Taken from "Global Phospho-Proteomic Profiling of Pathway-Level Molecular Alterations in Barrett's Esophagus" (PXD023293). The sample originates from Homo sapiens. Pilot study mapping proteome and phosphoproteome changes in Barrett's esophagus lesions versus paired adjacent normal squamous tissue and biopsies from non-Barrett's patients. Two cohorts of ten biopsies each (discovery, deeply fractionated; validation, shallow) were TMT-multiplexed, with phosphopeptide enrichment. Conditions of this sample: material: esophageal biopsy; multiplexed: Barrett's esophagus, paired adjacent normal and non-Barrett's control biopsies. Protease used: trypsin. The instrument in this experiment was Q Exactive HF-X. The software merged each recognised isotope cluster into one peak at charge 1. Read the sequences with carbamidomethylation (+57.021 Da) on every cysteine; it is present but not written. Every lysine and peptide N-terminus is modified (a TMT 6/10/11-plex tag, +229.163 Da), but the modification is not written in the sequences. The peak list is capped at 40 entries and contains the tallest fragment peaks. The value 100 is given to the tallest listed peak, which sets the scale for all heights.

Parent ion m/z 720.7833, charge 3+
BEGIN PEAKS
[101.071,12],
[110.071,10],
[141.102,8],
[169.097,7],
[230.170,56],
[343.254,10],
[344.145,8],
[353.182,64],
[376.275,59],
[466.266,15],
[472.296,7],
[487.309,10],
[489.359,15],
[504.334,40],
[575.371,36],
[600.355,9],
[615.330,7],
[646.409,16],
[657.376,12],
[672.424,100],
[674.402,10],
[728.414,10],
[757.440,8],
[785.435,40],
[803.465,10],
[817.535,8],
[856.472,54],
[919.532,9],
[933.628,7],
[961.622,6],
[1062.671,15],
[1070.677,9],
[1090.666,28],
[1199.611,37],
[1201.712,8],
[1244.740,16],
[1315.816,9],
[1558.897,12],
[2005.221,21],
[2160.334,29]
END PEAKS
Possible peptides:
1) IGKGFEPGVTNILK [secure]
Modified residues: only the fixed ones
Calculated monoisotopic mass: 2159.3287 Da
Error: -0.3 ppm
Share of listed intensity explained: 32%
From protein: Periostin (POSTN, Q15063)
Species: Homo sapiens
Peptide ends: one end was not made by the enzyme
Order taken from the database: G2-F5, P7-G8, T10-N11
What each peak is: {"whole tag": 230.170, "b1": 343.254, "y1": 376.275, "y2": 489.359, "y5": 817.535, "a5": 933.628, "b5": 961.622, "a6": 1062.671, "y8": 1070.677, "b6": 1090.666, "b8": 1244.740, "b11": 1558.897, "prec": 2160.334}